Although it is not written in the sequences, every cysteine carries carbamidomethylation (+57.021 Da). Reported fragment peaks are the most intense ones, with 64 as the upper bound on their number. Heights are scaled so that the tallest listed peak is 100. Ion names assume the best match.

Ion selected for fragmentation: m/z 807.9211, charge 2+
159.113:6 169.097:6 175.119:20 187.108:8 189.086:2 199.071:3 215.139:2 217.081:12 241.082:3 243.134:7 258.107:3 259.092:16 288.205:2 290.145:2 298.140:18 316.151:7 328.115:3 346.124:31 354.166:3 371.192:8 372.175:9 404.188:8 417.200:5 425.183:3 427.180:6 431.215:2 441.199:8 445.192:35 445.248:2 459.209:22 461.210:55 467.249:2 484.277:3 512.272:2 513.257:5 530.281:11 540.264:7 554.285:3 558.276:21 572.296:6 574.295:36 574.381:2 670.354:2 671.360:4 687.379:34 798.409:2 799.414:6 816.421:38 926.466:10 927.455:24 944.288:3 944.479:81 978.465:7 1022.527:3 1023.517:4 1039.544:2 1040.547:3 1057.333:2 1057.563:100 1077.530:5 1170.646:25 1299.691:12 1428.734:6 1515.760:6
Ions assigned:
175.12	y1
290.15	y2
404.19	y3
461.21	y4
574.30	y5
687.38	y6
816.42	y7
944.48	y8
1057.56	y9
1170.65	y10
1299.69	y11
1428.73	y12
1515.76	y13
187.11	b2
316.15	b3
445.19	b4
558.28	b5
671.36	b6
799.41	b7
670.35	y6-NH3
798.41	y7-H2O
926.47	y8-H2O
927.46	y8-NH3
1039.54	y9-H2O
169.10	b2-H2O
298.14	b3-H2O
427.18	b4-H2O
540.26	b5-H2O
159.11	a2
417.20	a4
530.28	a5
189.09	internal SE-CO
199.07	internal SE-H2O
215.14	internal EI-CO
217.08	internal SE
241.08	internal EE-H2O
243.13	internal EI
258.11	internal QE
259.09	internal EE
328.12	internal SEE-H2O
346.12	internal SEE
354.17	internal EEI-H2O
371.19	internal IQE
372.18	internal EEI
459.21	internal SEEI
484.28	internal EIIQ
Best candidate: VSEEIIQELIGNDR 0.99
Modifications: none
Molecular formula: C68H115N19O26
Theoretical neutral mass: 1613.8261 Da
Protein match: DUF2066 domain-containing protein (B9G79_08750, A0A1Z3N890)
Location: 55-68
Protein's organism: Bdellovibrio bacteriovorus
Neutral mass: 1613.828 Da
Order not fixed by the main ion series: none

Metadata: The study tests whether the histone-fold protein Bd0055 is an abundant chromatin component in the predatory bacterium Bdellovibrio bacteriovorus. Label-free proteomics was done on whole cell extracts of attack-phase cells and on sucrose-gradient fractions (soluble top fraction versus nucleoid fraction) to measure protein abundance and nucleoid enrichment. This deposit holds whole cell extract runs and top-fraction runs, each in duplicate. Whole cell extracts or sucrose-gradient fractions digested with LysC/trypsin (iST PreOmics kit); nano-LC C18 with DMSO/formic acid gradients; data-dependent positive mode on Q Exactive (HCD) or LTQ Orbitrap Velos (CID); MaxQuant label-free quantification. Digested with trypsin. For these spectra the fragmentation method was HCD.